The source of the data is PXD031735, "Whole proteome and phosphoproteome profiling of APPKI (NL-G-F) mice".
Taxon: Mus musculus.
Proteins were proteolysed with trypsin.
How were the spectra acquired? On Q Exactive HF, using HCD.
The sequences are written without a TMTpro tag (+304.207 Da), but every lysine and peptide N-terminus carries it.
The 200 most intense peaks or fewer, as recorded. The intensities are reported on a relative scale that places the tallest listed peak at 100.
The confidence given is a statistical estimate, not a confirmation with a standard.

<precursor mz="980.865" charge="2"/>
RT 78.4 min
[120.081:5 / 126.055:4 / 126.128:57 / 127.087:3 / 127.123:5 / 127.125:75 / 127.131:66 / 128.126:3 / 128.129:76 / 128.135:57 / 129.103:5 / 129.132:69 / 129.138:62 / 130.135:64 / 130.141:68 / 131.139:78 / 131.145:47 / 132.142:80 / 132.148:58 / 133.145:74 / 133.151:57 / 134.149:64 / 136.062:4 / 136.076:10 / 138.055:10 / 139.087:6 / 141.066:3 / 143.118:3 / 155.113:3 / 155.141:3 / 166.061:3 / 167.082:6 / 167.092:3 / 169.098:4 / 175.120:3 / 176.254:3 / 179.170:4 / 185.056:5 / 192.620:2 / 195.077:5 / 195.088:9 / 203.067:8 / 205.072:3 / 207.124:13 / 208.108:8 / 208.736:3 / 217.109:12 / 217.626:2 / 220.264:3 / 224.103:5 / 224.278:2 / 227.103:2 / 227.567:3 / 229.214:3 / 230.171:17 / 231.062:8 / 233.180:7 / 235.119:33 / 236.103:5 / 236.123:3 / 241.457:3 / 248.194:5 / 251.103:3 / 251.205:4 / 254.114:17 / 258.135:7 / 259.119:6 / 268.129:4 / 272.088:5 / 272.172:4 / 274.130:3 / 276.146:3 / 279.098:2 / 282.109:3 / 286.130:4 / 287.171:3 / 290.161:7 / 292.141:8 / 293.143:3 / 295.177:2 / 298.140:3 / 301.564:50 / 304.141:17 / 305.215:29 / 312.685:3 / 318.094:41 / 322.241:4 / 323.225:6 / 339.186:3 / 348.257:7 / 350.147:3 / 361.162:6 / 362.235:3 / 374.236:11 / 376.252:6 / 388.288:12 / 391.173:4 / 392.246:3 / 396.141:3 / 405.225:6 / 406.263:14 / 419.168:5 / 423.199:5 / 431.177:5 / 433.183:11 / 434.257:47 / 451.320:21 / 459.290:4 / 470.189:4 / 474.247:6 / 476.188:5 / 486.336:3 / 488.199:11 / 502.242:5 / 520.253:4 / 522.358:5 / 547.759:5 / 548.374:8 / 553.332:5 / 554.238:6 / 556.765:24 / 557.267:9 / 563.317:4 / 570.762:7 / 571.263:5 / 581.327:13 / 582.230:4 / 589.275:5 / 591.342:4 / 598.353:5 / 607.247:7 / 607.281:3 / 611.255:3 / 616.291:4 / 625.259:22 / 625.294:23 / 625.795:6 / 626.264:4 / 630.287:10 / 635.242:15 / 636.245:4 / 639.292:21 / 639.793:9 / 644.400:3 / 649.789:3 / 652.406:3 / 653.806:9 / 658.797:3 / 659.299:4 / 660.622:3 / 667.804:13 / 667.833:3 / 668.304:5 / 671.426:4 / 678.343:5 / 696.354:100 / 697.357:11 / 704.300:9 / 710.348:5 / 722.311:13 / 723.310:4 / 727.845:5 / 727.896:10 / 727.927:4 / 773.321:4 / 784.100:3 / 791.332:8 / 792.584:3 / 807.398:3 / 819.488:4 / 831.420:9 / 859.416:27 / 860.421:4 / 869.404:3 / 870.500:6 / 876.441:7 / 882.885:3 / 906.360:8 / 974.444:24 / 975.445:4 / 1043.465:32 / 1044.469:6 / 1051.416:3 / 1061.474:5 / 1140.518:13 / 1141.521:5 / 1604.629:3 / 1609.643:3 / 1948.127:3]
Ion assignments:
* 434.257 = b1 +E
* 581.327 = b2 +F
* 696.354 = b3 +D
* 859.416 = b4 +Y
* 974.444 = b5 +D
* 203.067 = y2-H3PO4
* 318.094 = y3-H3PO4
* 431.177 = y4-H3PO4
* 488.199 = y5-H3PO4
* 625.259 = y6-H3PO4
* 722.311 = y7-H3PO4
* 563.317 = b2-H2O
* 678.343 = b3-H2O
* 1043.465 = b6-H3PO4
* 1140.518 = b7-H3PO4
* 639.292 = b8-H3PO4++
* 667.804 = b9-H3PO4++
* 406.263 = a1
* 553.332 = a2
* 831.420 = a4
* 292.141 = PHG internal
* 405.225 = PHGL internal
* 423.199 = HGLD internal
* 520.253 = PHGLD internal
* 120.081 = immonium F
* 136.076 = immonium Y
* 305.215 = intact tag
* 126.128 = reporter
* 127.123 = reporter
* 127.125 = reporter
* 127.131 = reporter
* 128.126 = reporter
* 128.129 = reporter
* 128.135 = reporter
* 129.132 = reporter
* 129.138 = reporter
* 130.135 = reporter
* 130.141 = reporter
* 131.139 = reporter
* 131.145 = reporter
* 132.142 = reporter
* 132.148 = reporter
* 133.145 = reporter
* 133.151 = reporter
* 134.149 = reporter
* 293.143 = PHG internal M+1
* 626.264 = y6-H3PO4 M+1
* 639.793 = b8-H3PO4++ M+1
* 668.304 = b9-H3PO4++ M+1
* 697.357 = b3 M+1
* 723.310 = y7-H3PO4 M+1
* 860.421 = b4 M+1
* 975.445 = b5 M+1
* 1044.469 = b6-H3PO4 M+1
* 1141.521 = b7-H3PO4 M+1
Candidate sequences:
#1 EFDYDS[+79.9663]PHGLDS[+79.9663]D, probability 0.99
Calculated monoisotopic mass: 1959.7137 Da; Matched intensity: 66%; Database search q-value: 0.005; Protein: Probable RNA polymerase II nuclear localization protein SLC7A6OS (Slc7a6os, Q7TPE5); Protein positions: 294-306; Taxon: Mus musculus; Neutral mass: 1959.715 Da